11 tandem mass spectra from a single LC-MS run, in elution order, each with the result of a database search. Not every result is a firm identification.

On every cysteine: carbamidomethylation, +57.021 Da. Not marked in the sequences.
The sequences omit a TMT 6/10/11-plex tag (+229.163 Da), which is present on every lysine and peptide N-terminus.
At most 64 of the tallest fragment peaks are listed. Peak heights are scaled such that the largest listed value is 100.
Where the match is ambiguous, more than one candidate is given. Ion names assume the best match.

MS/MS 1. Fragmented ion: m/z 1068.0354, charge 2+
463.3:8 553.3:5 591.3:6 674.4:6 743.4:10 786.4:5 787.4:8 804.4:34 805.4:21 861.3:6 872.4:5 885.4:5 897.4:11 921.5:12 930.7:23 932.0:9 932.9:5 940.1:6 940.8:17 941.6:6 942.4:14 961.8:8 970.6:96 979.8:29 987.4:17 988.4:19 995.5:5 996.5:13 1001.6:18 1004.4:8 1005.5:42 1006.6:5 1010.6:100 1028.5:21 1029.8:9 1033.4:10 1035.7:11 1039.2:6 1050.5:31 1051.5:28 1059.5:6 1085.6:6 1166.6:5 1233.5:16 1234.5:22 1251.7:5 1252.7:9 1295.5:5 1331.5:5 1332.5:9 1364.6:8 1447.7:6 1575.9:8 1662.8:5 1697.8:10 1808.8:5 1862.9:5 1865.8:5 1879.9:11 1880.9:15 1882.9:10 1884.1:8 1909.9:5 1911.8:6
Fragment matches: y2 +SK 463.3, y3 +Q 591.3, y5 +NV 804.4, y7 +MD 1050.5, b2 +SK 674.4, b4 +S(+79.97)E 970.6, b5 +D 1085.6, b7 +MD 1331.5, y5-H2O 786.4, y5-NH3 787.4, y7-NH3 1033.4, b3-H3PO4 743.4, b4-H3PO4 872.4, b5-H3PO4 987.4, b7-H3PO4 1233.5, a4 942.4, y5 isotope 805.4
Proposed sequence: SKS(+79.97)EDMDNVQSK (0.75) or S(+79.97)KSEDMDNVQSK (0.20)

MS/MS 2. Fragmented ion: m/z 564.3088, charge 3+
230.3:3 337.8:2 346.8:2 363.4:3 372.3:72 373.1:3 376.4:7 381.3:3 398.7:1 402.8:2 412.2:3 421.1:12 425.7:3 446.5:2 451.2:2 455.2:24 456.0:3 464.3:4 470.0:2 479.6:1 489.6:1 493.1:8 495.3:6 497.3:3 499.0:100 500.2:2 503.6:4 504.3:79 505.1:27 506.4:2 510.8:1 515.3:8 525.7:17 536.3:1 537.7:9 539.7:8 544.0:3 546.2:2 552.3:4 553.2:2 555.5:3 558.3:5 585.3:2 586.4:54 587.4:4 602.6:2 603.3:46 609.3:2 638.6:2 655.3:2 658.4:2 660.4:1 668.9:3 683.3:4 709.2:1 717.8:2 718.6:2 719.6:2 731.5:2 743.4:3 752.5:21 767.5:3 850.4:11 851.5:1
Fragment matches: y3 +PLK 586.4, y5 +PS(+79.97) 850.4, y5²⁺ 425.7, b7²⁺ 658.4, y5-H3PO4 752.5, b3-H3PO4 743.4, b3-H3PO4²⁺ 372.3, b5-H3PO4²⁺ 504.3, b3²⁺ or b4-H3PO4²⁺ 421.1, y3 isotope 587.4, y5 isotope 851.5
Proposed sequence: SKS(+79.97)PS(+79.97)PLK (0.90)

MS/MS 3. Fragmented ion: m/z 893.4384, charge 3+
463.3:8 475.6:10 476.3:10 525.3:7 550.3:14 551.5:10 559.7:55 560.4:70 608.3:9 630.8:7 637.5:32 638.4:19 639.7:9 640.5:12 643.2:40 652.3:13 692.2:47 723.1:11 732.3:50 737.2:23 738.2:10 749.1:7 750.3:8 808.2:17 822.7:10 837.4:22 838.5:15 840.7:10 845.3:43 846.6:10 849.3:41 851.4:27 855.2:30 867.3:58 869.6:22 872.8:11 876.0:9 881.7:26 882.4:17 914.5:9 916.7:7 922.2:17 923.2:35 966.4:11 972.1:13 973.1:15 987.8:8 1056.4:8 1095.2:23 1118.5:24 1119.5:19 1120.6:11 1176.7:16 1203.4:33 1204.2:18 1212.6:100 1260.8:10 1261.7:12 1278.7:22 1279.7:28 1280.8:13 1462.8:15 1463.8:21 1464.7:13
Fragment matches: y2 +SK 463.3, y3 +S 550.3, y4 +S 637.5, y5 +L 750.3, y6 +S 837.4, y7 +E 966.4, y10 +PSQ 1278.7, y12 +PS 1462.8, y12²⁺ 732.3, b3 +YNT 608.3, b4 +E 737.2, b6²⁺ +GR 475.6, b7²⁺ +V 525.3, b11²⁺ 749.1, y10-H2O²⁺ 630.8, b8-H3PO4 1118.5, b8-H3PO4²⁺ 559.7, b13-H3PO4²⁺ 808.2, b4 isotope 738.2, y6 isotope 838.5, b8-H3PO4 isotope 1119.5
Proposed sequence: YNTEGRVS(+79.97)PSPSQESLSSSK (0.90) or YNTEGRVSPS(+79.97)PSQESLSSSK (0.10)

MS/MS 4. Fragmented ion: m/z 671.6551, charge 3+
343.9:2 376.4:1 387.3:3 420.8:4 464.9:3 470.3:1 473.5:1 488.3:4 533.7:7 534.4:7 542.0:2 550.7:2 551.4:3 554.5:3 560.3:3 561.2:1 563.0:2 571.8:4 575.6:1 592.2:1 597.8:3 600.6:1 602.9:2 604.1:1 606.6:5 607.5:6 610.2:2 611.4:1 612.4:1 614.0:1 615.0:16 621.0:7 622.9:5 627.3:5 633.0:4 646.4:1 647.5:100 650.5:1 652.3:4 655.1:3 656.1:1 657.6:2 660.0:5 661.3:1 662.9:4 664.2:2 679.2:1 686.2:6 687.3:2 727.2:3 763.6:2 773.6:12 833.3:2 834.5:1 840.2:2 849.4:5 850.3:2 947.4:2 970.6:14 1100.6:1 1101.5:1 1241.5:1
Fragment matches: y4 488.3, y6 +PT 686.2, y7 +S 773.6, y7²⁺ 387.3, y10²⁺ +PPV 533.7, b10²⁺ 621.0, y13-H3PO4²⁺ 647.5, b7-H3PO4 849.4, b11-H3PO4²⁺ or y11-H2O²⁺ 615.0, y6 isotope 687.3, b7-H3PO4 isotope 850.3
Proposed sequence: FGSTGST(+79.97)PPVSPTPSER (0.60) or FGSTGS(+79.97)TPPVSPTPSER (0.20) or FGS(+79.97)TGSTPPVSPTPSER (0.05) or something unlisted (0.15)

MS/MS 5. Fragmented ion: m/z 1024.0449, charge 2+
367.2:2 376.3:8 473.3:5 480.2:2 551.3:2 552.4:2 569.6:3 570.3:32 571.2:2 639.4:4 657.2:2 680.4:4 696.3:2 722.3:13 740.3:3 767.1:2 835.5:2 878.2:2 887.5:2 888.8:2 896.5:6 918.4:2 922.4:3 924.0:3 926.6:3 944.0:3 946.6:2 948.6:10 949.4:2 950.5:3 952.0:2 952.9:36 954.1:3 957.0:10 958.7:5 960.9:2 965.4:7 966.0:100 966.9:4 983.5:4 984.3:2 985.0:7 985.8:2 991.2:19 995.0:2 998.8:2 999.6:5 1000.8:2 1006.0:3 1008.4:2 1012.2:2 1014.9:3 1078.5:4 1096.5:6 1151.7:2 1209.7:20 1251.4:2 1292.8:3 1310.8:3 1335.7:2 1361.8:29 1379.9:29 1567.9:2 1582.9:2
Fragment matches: y1 +K 376.3, y2 +P 473.3, y3 +P 570.3, b2 +HL 480.2, b3 +A 551.3, b4 +E 680.4, b6 +SE 896.5, b7 +S 983.5, b8 +L 1096.5, b9 +L 1209.7, b10 +T 1310.8, y4-H3PO4 639.4, y13-H3PO4 1582.9, b7-H2O 965.4, b8-H2O 1078.5, b10-H2O 1292.8, b11-H3PO4 1379.9, y3 isotope 571.2, b7 isotope 984.3
Proposed sequence: HLAESESLLTS(+79.97)PPK (0.95)

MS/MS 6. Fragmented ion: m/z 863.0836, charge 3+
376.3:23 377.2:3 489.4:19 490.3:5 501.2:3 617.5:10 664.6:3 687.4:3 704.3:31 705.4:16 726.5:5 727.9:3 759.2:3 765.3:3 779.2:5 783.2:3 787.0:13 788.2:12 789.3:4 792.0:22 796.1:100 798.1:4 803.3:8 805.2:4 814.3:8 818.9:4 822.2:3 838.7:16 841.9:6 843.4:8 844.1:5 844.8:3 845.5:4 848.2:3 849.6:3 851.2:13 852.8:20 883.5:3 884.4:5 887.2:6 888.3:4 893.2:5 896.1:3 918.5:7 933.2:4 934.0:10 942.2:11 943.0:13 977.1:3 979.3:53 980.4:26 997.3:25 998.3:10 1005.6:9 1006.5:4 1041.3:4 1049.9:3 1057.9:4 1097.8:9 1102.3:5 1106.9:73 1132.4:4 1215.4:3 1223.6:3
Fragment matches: y1 +K 376.3, y2 +L 489.4, y3 +Q 617.5, y4 +S 704.3, y6 +DV 918.5, y7 +S 1005.6, y12²⁺ 796.1, y13²⁺ +L 852.8, y14²⁺ +S 896.1, b6 884.4, b7 +L 997.3, b9 +PE 1223.6, b11²⁺ +NN 726.5, b12²⁺ +M 792.0, b15²⁺ +SDV 942.2, b17²⁺ +SQ 1049.9, b18²⁺ +L 1106.9, y4-NH3 687.4, b3-H3PO4 501.2, b7-H2O 979.3, b18-H2O²⁺ 1097.8, y1 isotope 377.2, y2 isotope 490.3, y4 isotope 705.4, b7-H2O isotope 980.4, b7 isotope 998.3, y7 isotope 1006.5
Proposed sequence: SDS(+79.97)PTSLPENNMSDVSQLK (0.85) or S(+79.97)DSPTSLPENNMSDVSQLK (0.10)

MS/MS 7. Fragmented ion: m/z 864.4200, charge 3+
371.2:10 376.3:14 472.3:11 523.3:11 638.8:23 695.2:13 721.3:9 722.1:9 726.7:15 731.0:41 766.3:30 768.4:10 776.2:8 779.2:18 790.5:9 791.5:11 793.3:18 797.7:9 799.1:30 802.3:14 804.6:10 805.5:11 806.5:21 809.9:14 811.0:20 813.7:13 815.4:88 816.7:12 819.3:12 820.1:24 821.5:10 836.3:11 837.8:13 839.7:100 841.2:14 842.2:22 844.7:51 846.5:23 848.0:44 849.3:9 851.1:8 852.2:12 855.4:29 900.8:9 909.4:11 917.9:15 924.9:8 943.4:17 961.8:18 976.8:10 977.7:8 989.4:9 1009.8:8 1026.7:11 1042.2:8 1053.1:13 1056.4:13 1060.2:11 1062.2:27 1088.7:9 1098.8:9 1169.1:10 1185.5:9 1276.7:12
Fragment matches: y3 +PVR 371.2, y9 989.4, y14²⁺ 768.4, b6 943.4, b7 +L 1056.4, b8 +E 1185.5, b10²⁺ +QF 731.0, b11²⁺ +A 766.3, b5-NH3 855.4, b18-H3PO4²⁺ 1062.2, y6 or y15-H3PO4²⁺ 776.2
Proposed sequence: EEQQQALEQFAAAAAHST(+79.97)PVR (0.70) or EEQQQALEQFAAAAAHS(+79.97)TPVR (0.30)

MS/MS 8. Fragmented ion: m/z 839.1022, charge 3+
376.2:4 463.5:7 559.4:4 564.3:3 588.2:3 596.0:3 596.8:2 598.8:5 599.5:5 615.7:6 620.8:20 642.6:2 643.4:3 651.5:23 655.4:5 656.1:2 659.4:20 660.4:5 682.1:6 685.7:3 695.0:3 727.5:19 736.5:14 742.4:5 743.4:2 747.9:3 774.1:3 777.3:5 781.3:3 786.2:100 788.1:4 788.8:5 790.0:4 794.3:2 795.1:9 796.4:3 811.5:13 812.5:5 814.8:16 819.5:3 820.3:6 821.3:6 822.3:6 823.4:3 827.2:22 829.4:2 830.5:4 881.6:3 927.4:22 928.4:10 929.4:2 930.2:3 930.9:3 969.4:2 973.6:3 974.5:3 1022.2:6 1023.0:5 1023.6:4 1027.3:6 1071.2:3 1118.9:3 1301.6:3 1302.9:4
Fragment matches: y1 +K 376.2, y4 +PVS 659.4, y6 +ST(+79.97) 927.4, y10²⁺ 643.4, b10 1301.6, b10²⁺ 651.5, b13²⁺ +STV 795.1, y5-H3PO4 742.4, b5-H2O 727.5, b12-H2O²⁺ 736.5, b13-H2O²⁺ 786.2, y4 isotope 660.4, y5-H3PO4 isotope 743.4, y6 isotope 928.4
Proposed sequence: IDLSSENELASTVST(+79.97)PVSK (0.90) or IDLSSENELASTVS(+79.97)TPVSK (0.10)

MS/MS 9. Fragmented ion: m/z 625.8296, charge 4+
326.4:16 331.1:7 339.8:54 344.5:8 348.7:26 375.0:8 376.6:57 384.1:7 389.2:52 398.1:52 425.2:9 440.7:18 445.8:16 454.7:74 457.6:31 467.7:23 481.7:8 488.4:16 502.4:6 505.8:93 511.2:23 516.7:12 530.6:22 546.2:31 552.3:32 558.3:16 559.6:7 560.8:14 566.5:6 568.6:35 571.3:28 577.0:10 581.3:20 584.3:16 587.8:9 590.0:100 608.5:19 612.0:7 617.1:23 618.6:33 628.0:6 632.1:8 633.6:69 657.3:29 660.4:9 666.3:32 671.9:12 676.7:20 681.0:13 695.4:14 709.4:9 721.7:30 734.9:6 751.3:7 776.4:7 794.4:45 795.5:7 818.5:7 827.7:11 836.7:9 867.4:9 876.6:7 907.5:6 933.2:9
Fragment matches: y1 +K 376.6, y2 +E 505.8, y3 +L 618.6, y8²⁺ 571.3, y10²⁺ +AT 657.3, y11²⁺ +E 721.7, b2 +EE 488.4, b10-H3PO4²⁺ 632.1, b14-H3PO4²⁺ 836.7, b14-H2O²⁺ 876.6
Proposed sequence: EEPPS(+79.97)PIEATPPQSLLEK (0.98)

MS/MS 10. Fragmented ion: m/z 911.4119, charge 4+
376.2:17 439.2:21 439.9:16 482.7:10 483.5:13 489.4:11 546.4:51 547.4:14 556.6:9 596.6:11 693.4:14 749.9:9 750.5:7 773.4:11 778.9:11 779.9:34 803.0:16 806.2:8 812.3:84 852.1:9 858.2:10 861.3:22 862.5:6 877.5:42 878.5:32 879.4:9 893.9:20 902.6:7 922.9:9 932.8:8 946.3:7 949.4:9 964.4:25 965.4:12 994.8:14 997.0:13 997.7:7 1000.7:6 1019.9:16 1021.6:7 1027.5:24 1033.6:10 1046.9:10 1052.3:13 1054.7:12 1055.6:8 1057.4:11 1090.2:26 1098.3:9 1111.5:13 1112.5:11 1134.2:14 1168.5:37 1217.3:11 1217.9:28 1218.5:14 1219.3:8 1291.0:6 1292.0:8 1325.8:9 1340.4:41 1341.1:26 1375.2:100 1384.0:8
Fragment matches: y1 +K 376.2, y2 +L 489.4, y3 +G 546.4, y4 +F 693.4, y6 +PS 877.5, y6²⁺ 439.2, y7 +S 964.4, y7²⁺ 482.7, y8 +F 1111.5, b7²⁺ 596.6, b13²⁺ 997.0, b14²⁺ +D 1054.7, b19²⁺ 1340.4, b17-H3PO4²⁺ 1168.5, b19-H3PO4²⁺ 1291.0, y3 isotope 547.4, y7 isotope 965.4, y8 isotope 1112.5
Proposed sequence: SEDDSAKFDS(+79.97)NEEDSAS(+79.97)VFSPSFGLK (0.25) or SEDDSAKFDS(+79.97)NEEDS(+79.97)ASVFSPSFGLK (0.20) or S(+79.97)EDDSAKFDSNEEDSAS(+79.97)VFSPSFGLK (0.10) or SEDDS(+79.97)AKFDSNEEDSAS(+79.97)VFSPSFGLK (0.10) or something unlisted (0.35)

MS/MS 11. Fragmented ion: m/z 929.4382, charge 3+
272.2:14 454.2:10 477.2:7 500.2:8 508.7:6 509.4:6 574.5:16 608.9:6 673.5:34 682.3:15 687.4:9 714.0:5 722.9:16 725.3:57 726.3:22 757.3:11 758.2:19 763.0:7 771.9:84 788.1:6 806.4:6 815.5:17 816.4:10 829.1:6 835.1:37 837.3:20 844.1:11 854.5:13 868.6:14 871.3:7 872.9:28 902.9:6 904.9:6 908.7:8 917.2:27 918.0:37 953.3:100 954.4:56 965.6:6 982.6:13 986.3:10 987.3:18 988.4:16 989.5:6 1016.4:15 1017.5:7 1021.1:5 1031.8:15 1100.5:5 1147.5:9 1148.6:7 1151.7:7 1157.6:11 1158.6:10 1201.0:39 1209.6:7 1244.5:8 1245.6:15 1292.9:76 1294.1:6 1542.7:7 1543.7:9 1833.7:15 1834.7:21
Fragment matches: y2 +PR 272.2, y4 +LD 500.2, y6 +PQ 725.3, y8 +PM 953.3, y8²⁺ 477.2, y9 +F 1100.5, y10 +G 1157.6, y11 +S 1244.5, y17²⁺ 986.3, b4 687.4, b7 +ETV 1016.4, b7²⁺ 508.7, b8 +M 1147.5, b11 +S(+79.97)EV 1542.7, b11²⁺ 771.9, b12²⁺ +S 815.5, b13²⁺ +G 844.1, b14 +F 1833.7, b16²⁺ +PM 1031.8, b19²⁺ +PQL 1201.0, y15-H3PO4²⁺ 837.3, b9-H3PO4²⁺ 608.9, b11-H3PO4²⁺ 722.9, b11-H2O²⁺ 763.0, b12-H2O²⁺ 806.4, b13-H2O²⁺ 835.1, b14-H3PO4²⁺ 868.6, b16-H3PO4²⁺ 982.6, b19-H3PO4²⁺ 1151.7, y6 isotope 726.3, y8 isotope 954.4, b7 isotope 1017.5, b8 isotope 1148.6, y10 isotope 1158.6, b14 isotope 1834.7
Proposed sequence: QTEVETVMS(+79.97)EVSGFPMPQLDPR (0.98)

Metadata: The sample is from Homo sapiens. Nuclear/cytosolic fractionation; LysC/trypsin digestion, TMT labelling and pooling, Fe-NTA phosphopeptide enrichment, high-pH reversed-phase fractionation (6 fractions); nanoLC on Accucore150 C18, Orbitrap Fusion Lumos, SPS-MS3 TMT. Conditions of this sample: strain: HEK293T; material: cells; extract: phosphopeptide enrichment (Fe-NTA); fraction: 5. Peptides were produced with trypsin as the protease. Tandem mass spectra were obtained on Orbitrap Fusion Lumos by means of CID fragmentation. Fragment m/z values are accurate only to about 0.5.